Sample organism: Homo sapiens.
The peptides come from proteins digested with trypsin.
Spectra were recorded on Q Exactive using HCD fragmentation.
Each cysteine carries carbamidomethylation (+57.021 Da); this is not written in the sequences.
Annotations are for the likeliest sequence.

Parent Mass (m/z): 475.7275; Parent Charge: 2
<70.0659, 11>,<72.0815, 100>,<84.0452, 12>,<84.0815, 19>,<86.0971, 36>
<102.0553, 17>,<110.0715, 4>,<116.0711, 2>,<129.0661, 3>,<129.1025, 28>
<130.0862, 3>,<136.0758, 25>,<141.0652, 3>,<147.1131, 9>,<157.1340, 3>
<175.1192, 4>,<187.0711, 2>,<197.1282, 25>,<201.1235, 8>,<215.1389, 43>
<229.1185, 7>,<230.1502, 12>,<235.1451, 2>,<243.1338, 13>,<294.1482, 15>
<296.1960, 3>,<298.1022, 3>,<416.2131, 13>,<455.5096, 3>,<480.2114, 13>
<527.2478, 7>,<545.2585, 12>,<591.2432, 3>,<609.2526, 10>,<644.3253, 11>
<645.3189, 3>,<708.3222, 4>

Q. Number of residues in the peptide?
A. Peptide length = 8 residues.

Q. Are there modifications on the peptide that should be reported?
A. Yes. Present: oxidation on M7.

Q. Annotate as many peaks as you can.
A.
* 147.1131 = y1 +K
* 294.1482 = y2 +M(ox)
* 480.2114 = y4 +GE
* 609.2526 = y5 +E
* 708.3222 = y6 +V
* 243.1338 = b2 +EL
* 129.1025 = y1-H2O
* 130.0862 = y1-NH3
* 230.1502 = y2-CH4SO
* 416.2131 = y4-CH4SO
* 545.2585 = y5-CH4SO
* 591.2432 = y5-H2O
* 644.3253 = y6-CH4SO
* 102.0553 = a1
* 215.1389 = a2
* 187.0711 = int EG
* 201.1235 = int VE-CO
* 229.1185 = int VE
* 72.0815 = Imm-V
* 84.0452 = Imm-E-H2O
* 84.0815 = Imm-K-NH3
* 86.0971 = Imm-L/I

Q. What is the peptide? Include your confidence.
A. ELVEGEM(ox)K
Probability: 0.99